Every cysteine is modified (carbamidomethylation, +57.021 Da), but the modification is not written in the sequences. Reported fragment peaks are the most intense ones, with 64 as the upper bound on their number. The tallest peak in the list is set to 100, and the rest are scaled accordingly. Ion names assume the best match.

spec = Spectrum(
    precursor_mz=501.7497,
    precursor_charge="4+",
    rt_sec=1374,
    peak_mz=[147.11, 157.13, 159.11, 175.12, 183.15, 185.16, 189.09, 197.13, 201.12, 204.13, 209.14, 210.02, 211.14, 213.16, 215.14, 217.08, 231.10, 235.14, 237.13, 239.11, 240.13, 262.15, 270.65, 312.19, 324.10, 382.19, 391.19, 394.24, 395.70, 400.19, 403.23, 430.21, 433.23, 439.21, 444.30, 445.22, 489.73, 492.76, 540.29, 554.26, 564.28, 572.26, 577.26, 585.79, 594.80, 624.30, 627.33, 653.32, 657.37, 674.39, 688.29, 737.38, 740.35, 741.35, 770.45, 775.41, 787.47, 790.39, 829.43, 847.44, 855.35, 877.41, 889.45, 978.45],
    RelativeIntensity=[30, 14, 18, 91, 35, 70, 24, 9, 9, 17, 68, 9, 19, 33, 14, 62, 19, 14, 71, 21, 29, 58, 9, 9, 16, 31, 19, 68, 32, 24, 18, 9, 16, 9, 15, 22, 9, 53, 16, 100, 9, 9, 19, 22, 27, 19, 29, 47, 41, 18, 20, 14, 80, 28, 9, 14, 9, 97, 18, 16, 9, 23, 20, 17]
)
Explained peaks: 554.26 is y4, 175.12 is y1, 740.35 is y6, 237.13 is b2, 209.14 is a2, 217.08 is int(ES), 262.15 is y2, 653.32 is y5, 183.15 is int(PL-CO), 382.19 is b3-H2O, 594.80 is y10++, 189.09 is int(ES-CO), 400.19 is b3, 877.41 is y7, 585.79 is y10-H2O++, 239.11 is int(TH), 688.29 is b5, 624.30 is b10-NH3++, 391.19 is y3, 211.14 is int(PL), 978.45 is y8, 324.10 is int(YC), 215.14 is int(LT), 439.21 is y7++, 430.21 is y7-H2O++, 489.73 is y8++, 312.19 is int(PLT), 197.13 is int(LT-H2O), 564.28 is b9++
Best match: HVYCQKPLTHSVYESR [very strong]
Modifications: only the fixed ones; Calculated mass: 2002.9683 Da; Mass error: +0.7 ppm; Residues the ladder does not order: H1-V2, C4-Q5, P7-L8

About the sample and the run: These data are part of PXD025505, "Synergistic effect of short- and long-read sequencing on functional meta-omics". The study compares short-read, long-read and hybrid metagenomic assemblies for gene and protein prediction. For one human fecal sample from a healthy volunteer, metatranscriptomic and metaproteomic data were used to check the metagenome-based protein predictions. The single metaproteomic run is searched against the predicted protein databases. Conditions of this sample: organism: human gut metagenome; material: feces; clinical group: healthy; extract: protein fraction from sequential DNA/RNA/protein extraction, in-gel tryptic digest. Enzyme used for proteolysis: trypsin. The mass spectrometer was Q Exactive HF.